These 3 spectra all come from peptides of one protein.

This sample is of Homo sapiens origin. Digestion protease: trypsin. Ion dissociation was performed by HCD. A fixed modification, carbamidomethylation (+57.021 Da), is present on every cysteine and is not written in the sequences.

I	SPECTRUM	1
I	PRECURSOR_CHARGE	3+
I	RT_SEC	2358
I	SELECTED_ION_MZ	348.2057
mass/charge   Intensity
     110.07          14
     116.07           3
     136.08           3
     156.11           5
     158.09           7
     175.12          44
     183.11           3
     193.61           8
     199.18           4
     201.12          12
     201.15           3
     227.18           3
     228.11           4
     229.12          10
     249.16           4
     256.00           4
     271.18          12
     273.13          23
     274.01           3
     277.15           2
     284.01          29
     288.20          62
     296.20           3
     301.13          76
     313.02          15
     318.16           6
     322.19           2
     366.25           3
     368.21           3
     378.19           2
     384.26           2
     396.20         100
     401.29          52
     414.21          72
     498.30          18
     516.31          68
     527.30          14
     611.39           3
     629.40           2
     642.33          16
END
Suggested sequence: HYILDLLR - 99%
Marked peaks: [(175.12, "y1 +R"), (288.20, "y2 +L"), (401.29, "y3 +L"), (201.15, "y3^2+"), (516.31, "y4 +D"), (629.40, "y5 +L"), (301.13, "b2 +HY"), (414.21, "b3 +I"), (527.30, "b4 +L"), (642.33, "b5 +D"), (158.09, "y1-NH3"), (271.18, "y2-NH3"), (384.26, "y3-NH3"), (498.30, "y4-H2O"), (611.39, "y5-H2O"), (396.20, "b3-H2O"), (273.13, "a2"), (199.18, "int. IL-CO"), (201.12, "int. LD-CO"), (227.18, "int. IL"), (229.12, "int. LD"), (249.16, "int. YI-CO"), (277.15, "int. YI"), (110.07, "imm H"), (136.08, "imm Y")]

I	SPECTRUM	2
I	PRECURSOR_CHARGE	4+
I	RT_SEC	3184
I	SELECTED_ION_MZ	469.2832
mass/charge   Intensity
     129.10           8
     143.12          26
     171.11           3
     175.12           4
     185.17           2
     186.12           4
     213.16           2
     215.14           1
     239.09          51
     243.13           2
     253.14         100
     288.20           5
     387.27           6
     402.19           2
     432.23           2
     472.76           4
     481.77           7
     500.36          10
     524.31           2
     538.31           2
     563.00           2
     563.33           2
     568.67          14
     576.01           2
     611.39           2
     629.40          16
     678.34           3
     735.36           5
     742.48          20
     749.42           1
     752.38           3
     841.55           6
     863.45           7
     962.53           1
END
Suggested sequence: GINMRYLGKVLELVLR - 99%
Marked peaks: [(175.12, "y1 +R"), (288.20, "y2 +L"), (387.27, "y3 +V"), (500.36, "y4 +L"), (629.40, "y5 +E"), (742.48, "y6 +L"), (841.55, "y7 +V"), (568.67, "y14^3+"), (171.11, "b2 +GI"), (735.36, "b6"), (611.39, "y5-H2O"), (143.12, "a2"), (402.19, "int. NMR")]

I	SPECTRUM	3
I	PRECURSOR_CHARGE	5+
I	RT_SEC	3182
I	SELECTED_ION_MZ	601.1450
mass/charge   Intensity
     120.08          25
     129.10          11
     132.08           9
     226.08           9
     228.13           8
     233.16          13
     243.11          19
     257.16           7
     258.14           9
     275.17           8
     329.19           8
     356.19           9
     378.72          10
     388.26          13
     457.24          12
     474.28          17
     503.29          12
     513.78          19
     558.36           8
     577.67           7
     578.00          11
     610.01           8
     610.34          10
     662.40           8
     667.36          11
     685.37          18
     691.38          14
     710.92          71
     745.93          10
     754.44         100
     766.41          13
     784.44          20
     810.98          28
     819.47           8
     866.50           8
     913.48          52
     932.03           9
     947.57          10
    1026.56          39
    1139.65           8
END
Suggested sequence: FLSHSLVELLNQISPTFKKNFAVLQK - 99%
Marked peaks: [(275.17, "y2 +QK"), (388.26, "y3 +L"), (558.36, "y5 +AV"), (819.47, "y7 +NF"), (947.57, "y8 +K"), (662.40, "y11^2+ +TFK"), (710.92, "y12^2+ +P"), (754.44, "y13^2+ +S"), (503.29, "y13^3+"), (810.98, "y14^2+ +I"), (932.03, "y16^2+ +NQ"), (685.37, "b6"), (784.44, "b7 +V"), (913.48, "b8 +E"), (457.24, "b8^2+"), (1026.56, "b9 +L"), (513.78, "b9^2+"), (1139.65, "b10 +L"), (691.38, "b12^2+ +NQ"), (129.10, "y1-H2O"), (257.16, "y2-H2O"), (258.14, "y2-NH3"), (745.93, "y13-NH3^2+"), (866.50, "y15-NH3^2+"), (667.36, "b6-H2O"), (233.16, "a2"), (228.13, "int. LN"), (243.11, "int. NQ"), (356.19, "int. LNQ"), (120.08, "imm F")]

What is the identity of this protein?
Clustered mitochondria protein homolog (CLUH, O75153).

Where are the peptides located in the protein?
FLSHSLVELLNQISPTFKKNFAVLQK (277-302), HYILDLLR (561-568), GINMRYLGKVLELVLR (783-798).

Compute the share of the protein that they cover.
4% coverage, from 50 of 1309 residues.